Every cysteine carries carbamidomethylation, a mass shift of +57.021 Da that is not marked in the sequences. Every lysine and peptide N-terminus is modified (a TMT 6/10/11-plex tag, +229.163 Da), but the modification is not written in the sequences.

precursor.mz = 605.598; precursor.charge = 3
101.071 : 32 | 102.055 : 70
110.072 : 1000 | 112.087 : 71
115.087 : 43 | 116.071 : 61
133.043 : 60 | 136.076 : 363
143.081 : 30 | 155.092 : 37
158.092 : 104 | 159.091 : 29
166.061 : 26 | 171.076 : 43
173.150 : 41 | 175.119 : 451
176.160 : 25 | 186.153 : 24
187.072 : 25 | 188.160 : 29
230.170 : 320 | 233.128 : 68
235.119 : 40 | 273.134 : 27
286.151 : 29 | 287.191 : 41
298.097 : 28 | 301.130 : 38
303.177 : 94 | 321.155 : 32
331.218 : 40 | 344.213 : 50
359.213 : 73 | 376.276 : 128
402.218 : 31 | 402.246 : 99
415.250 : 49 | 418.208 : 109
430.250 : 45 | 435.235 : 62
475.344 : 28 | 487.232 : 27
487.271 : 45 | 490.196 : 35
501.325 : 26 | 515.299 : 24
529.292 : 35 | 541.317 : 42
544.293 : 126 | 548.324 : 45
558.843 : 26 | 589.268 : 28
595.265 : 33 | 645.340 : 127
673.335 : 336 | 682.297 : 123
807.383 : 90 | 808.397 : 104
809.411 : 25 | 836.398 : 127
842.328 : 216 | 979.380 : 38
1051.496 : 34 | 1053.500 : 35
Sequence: EAGGEYHCSCPYR [almost certain]
Mods: only the fixed ones
Molecular formula: C73[13C]4H112N21[15N]O25S2
Calculated monoisotopic mass: 1813.7715 Da
Matched intensity: 72%
Bond coverage: 11 of 12
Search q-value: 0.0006
Source protein: Sushi, nidogen and EGF-like domain-containing protein 1 (SNED1, Q8TER0)
Assigned peaks:
101.071 : 32 <?> | 102.055 : 70 <E immonium>
110.072 : 1000 <H immonium> | 112.087 : 71 <R-NH3 immonium>
115.087 : 43 <?> | 116.071 : 61 <?>
133.043 : 60 <C(cam) immonium> | 136.076 : 363 <Y immonium>
143.081 : 30 <?> | 155.092 : 37 <?>
158.092 : 104 <y1-NH3> | 159.091 : 29 <?>
166.061 : 26 <?> | 171.076 : 43 <?>
173.150 : 41 <?> | 175.119 : 451 <y1>
176.160 : 25 <?> | 186.153 : 24 <?>
187.072 : 25 <int(GE)> | 188.160 : 29 <?>
230.170 : 320 <whole tag> | 233.128 : 68 <?>
235.119 : 40 <?> | 273.134 : 27 <int(YH-CO)>
286.151 : 29 <?> | 287.191 : 41 <?>
298.097 : 28 <int(HC)> | 301.130 : 38 <int(YH)>
303.177 : 94 <?> | 321.155 : 32 <y2-NH3>
331.218 : 40 <a1> | 344.213 : 50 <?>
359.213 : 73 <b1> | 376.276 : 128 <?>
402.218 : 31 <?> | 402.246 : 99 <?>
415.250 : 49 <?> | 418.208 : 109 <y3-NH3>
430.250 : 45 <b2> | 435.235 : 62 <y3>
475.344 : 28 <?> | 487.232 : 27 <b7²⁺>
487.271 : 45 <b3> | 490.196 : 35 <y7²⁺>
501.325 : 26 <?> | 515.299 : 24 <?>
529.292 : 35 <?> | 541.317 : 42 <?>
544.293 : 126 <b4> | 548.324 : 45 <?>
558.843 : 26 <?> | 589.268 : 28 <?>
595.265 : 33 <y4> | 645.340 : 127 <a5>
673.335 : 336 <b5> | 682.297 : 123 <y5>
807.383 : 90 <?> | 808.397 : 104 <?>
809.411 : 25 <?> | 836.398 : 127 <b6>
842.328 : 216 <y6> | 979.380 : 38 <y7>
1051.496 : 34 <?> | 1053.500 : 35 <?>

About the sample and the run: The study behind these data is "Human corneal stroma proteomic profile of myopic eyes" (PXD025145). The sample derives from Homo sapiens. Experimental condition: run type: fraction series; material: corneal stroma tissue (surgical lenticule); clinical group: myopia; tmt channels: low myopia (3 pools) and high myopia (3 pools); fraction: fraction 2. For digestion, trypsin was used. MS/MS on Q Exactive, fragmentation by HCD.